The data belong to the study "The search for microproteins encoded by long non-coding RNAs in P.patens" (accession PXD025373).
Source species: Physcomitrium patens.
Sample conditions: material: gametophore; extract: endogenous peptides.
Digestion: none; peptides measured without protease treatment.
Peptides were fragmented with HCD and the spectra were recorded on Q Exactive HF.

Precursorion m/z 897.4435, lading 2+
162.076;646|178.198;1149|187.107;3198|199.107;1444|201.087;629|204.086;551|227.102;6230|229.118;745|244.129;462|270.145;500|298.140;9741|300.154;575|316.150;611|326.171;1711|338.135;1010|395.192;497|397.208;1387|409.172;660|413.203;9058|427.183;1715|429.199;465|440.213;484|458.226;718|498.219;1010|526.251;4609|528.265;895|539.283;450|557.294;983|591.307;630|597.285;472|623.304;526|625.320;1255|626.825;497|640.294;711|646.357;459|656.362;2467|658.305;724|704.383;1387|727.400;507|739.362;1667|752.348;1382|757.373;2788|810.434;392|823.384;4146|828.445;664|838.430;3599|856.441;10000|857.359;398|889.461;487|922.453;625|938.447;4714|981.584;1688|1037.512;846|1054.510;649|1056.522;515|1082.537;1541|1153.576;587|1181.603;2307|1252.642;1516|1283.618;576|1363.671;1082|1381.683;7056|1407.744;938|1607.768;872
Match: EAKEAEVVPEVAEPEAP - very high
Formula: C78H124N18O30
Matched intensity: 80%
Measured neutral mass: 1792.872 Da
Labelled peaks:
m/z 187.107: y_2+
m/z 199.107: internal-PE-CO
m/z 201.087: b_2+
m/z 227.102: internal-PE
m/z 229.118: internal-EV
m/z 298.140: y_3-H2O+
m/z 300.154: internal-AEV
m/z 316.150: y_3+
m/z 326.171: internal-VPE
m/z 395.192: y_4-H2O+
m/z 397.208: internal-PEVA
m/z 413.203: y_4+
m/z 427.183: internal-AEPE
m/z 429.199: internal-EAEV
m/z 440.213: b_4-H2O+
m/z 458.226: b_4+
m/z 526.251: internal-PEVAE
m/z 591.307: b_11++
m/z 623.304: internal-PEVAEP
m/z 626.825: b_12++
m/z 640.294: b_6-H2O+
m/z 658.305: b_6+
m/z 739.362: b_7-H2O+
m/z 757.373: b_7+
m/z 823.384: y_8-H2O+
m/z 828.445: a_8+
m/z 838.430: b_8-H2O+
m/z 856.441: b_8+
m/z 938.447: y_9+
m/z 1037.512: y_10+
m/z 1082.537: b_10+
m/z 1181.603: b_11+
m/z 1252.642: b_12+
m/z 1363.671: b_13-H2O+
m/z 1381.683: b_13+
m/z 1607.768: b_15+